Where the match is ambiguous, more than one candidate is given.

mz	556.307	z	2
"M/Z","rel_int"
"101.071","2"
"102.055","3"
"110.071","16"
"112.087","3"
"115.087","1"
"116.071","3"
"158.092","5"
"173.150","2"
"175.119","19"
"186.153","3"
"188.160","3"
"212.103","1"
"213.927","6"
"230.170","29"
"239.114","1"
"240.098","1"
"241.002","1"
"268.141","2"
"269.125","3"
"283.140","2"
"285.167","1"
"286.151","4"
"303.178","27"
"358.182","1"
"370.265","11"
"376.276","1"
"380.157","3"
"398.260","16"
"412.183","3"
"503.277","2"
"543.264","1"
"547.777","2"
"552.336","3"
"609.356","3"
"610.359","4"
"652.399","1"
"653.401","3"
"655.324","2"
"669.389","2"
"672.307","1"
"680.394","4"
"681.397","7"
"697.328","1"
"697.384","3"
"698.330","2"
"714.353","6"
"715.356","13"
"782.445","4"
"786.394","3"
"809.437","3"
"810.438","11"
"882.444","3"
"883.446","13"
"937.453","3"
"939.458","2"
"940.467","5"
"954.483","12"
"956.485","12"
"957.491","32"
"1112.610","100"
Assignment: [TMT6plex]-PAPGGAEQR (99%)
PTMs: a TMT 6/10/11-plex tag on the N-terminus; Monoisotopic mass: 1110.5985 Da; Intensity explained: 34%; Bonds covered: 6 of 8; Source protein: Endonuclease domain-containing 1 protein (ENDOD1, O94919); Protein's organism: Homo sapiens; Residues the ladder does not order: P1-A2, P3-G4
Assignments: y1 = 175.119, y2 = 303.178, y7 = 714.353, b2 = 398.260, b4 = 552.336, b5 = 609.356, b6 = 680.394, b7 = 809.437, y1-NH3 = 158.092, y2-H2O = 285.167, y2-NH3 = 286.151, y7-NH3 = 697.328, a2 = 370.265, a6 = 652.399, int(PGG) = 212.103, int(APGG) = 283.140, int(PGGAE) = 412.183, immonium Q = 101.071, immonium E = 102.055, immonium R-NH3 = 112.087, cleaved tag = 230.170

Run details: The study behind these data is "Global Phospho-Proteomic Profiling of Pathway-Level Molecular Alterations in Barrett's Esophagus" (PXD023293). Taxonomy: Homo sapiens. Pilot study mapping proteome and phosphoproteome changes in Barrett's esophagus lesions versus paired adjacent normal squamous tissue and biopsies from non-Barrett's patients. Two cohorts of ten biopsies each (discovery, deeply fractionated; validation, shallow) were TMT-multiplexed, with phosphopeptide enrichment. Sample conditions: material: esophageal biopsy; multiplexed: Barrett's esophagus, paired adjacent normal and non-Barrett's control biopsies. Digested with trypsin. Instrument | Q Exactive HF-X. The peak lists were processed by MaxQuant, which moves fragments of known charge to their 1+ m/z.